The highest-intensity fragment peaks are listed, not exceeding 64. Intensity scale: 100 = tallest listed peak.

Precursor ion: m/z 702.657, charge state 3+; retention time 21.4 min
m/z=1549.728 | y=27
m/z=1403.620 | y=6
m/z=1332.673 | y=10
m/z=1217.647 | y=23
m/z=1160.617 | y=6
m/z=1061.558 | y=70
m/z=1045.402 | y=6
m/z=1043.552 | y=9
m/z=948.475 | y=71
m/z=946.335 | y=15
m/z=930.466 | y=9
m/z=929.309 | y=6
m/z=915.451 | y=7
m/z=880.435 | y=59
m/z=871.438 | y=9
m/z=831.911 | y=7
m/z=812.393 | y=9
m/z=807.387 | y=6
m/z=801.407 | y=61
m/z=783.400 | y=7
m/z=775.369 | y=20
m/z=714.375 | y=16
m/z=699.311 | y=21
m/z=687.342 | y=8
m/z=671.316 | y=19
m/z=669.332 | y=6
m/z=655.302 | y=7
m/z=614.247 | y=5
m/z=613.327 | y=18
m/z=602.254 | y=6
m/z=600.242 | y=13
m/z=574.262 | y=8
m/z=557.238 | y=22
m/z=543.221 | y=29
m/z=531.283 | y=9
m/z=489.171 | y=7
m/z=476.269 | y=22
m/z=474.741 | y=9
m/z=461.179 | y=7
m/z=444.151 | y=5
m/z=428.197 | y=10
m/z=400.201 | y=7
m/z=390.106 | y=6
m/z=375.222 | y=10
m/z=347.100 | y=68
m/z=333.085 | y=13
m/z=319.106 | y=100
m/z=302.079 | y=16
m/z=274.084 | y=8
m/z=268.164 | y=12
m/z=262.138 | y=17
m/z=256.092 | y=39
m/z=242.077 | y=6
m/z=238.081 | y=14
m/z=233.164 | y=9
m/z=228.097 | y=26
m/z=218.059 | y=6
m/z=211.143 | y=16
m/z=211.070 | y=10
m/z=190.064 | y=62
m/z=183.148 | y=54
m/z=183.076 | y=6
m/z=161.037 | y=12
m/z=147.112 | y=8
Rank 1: (+57.02)-C(+57.02)EPIGC(+57.02)DGVLFSTHTLDK - 0.70; none of these - 0.30
Measured neutral mass: 2104.949 Da
Identified fragments: 147.112 -> y1 | 183.148 -> internal PI-CO | 190.064 -> a1 | 211.143 -> internal PI | 218.059 -> b1 | 262.138 -> y2 | 268.164 -> internal PIG | 319.106 -> a2 | 333.085 -> internal GC(+57.02)D | 347.100 -> b2 | 375.222 -> y3 | 390.106 -> internal GC(+57.02)DG | 428.197 -> internal PIGC(+57.02) | 444.151 -> b3 | 474.741 -> y8++ | 476.269 -> y4 | 531.283 -> y9++ | 543.221 -> internal PIGC(+57.02)D | 557.238 -> b4 | 600.242 -> internal PIGC(+57.02)DG | 613.327 -> y5 | 714.375 -> y6 | 775.369 -> y14++ | 783.400 -> y7-H2O | 801.407 -> y7 | 831.911 -> y15++ | 880.435 -> y16++ | 930.466 -> y8-H2O | 946.335 -> b8 | 948.475 -> y8 | 1043.552 -> y9-H2O | 1045.402 -> b9 | 1061.558 -> y9 | 1160.617 -> y10 | 1217.647 -> y11 | 1332.673 -> y12 | 1549.728 -> y14

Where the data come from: The sample material stems from Mus musculus. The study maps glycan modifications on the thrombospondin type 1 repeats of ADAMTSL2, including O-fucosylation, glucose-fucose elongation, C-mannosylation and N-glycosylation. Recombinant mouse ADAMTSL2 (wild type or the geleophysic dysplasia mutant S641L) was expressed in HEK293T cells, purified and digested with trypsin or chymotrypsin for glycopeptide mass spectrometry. Recorded for this sample: strain: HEK293T (expression host); material: purified recombinant ADAMTSL2-Myc-6xHis protein. The proteins had been digested by trypsin. Acquisition details: instrument Q Exactive, fragmentation HCD.